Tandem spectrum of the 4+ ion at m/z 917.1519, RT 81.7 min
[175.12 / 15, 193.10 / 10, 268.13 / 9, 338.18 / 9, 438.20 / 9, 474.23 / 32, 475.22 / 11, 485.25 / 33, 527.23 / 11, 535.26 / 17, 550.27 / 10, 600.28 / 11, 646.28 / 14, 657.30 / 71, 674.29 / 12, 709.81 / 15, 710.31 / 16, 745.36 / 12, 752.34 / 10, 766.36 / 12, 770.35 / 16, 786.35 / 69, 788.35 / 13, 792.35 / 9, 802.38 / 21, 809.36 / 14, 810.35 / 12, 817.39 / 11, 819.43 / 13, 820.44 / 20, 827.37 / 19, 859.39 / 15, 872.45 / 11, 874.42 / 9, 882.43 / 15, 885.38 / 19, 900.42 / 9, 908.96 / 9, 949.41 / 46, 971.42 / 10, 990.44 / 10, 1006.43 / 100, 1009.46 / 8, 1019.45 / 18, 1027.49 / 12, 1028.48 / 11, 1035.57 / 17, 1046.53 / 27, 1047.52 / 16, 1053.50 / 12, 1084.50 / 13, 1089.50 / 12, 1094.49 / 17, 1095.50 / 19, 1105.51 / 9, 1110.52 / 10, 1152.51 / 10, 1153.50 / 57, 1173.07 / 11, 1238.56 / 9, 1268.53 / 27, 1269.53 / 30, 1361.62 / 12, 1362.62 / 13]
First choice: GSQGSQGPAGPP[+15.9949]GPP[+15.9949]GPP[+15.9949]GPPGPSGGGYDFGYEGDFYR [speculative] / GSQGSQGPAGPP[+15.9949]GPP[+15.9949]GPPGPP[+15.9949]GPSGGGYDFGYEGDFYR [speculative]
Assignments (first sequence): 1006.43: y8; 657.30: y5; 786.35: y6; 1153.50: y9; 949.41: y7; 485.25: y3; 1269.53: y10 M+1; 1268.53: y10; 827.37: b10; 1095.50: b13 M+1; 1019.45: y19 2+; 1094.49: b13; 535.26: int PP[+15.9949]GPP[+15.9949]G; 770.35: b9; 175.12: y1; 809.36: b10-H2O; 1362.62: b16 M+1; 1361.62: b16; 600.28: y4; 527.23: b6-H2O; 752.34: b9-H2O; 268.13: int GPP[+15.9949]; 338.18: y2

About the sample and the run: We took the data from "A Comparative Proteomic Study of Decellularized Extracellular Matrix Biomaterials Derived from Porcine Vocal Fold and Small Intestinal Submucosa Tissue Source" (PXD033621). Sampled organism(s): Sus scrofa. Sample conditions: material: vocal fold; treatment: decellularized. Proteolysis was carried out with trypsin. Measurements were performed with Orbitrap Fusion as the instrument.